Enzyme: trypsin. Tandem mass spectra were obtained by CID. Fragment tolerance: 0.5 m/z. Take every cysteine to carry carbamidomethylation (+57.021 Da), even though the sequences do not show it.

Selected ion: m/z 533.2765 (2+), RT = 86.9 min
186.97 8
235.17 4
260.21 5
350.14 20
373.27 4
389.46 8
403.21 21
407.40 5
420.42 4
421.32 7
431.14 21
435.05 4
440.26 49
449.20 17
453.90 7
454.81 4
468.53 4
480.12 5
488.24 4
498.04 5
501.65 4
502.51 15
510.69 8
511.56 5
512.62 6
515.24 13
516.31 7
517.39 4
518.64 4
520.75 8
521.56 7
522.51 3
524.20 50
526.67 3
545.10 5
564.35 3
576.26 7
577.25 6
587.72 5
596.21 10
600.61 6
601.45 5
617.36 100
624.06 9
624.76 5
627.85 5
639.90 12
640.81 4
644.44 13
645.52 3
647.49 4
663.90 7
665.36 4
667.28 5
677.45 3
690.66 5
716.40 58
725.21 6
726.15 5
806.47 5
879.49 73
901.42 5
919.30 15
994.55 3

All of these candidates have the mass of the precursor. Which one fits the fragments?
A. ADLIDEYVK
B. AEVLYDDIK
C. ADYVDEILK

C, that is, ADYVDEILK. b and y ions that find a matching peak: 6 for A, 6 for B and 15 for C.

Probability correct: 99%
Peak assignments: 260.21 -> y2+, 373.27 -> y3+, 502.51 -> y4+, 617.36 -> y5+, 716.40 -> y6+, 879.49 -> y7+, 440.26 -> y7++, 994.55 -> y8+, 186.97 -> b2+, 350.14 -> b3+, 449.20 -> b4+, 564.35 -> b5+, 806.47 -> b7+, 919.30 -> b8+, 901.42 -> b8-H2O+, 431.14 -> b4-H2O+ or y7-H2O++, 524.20 -> precursor-H2O++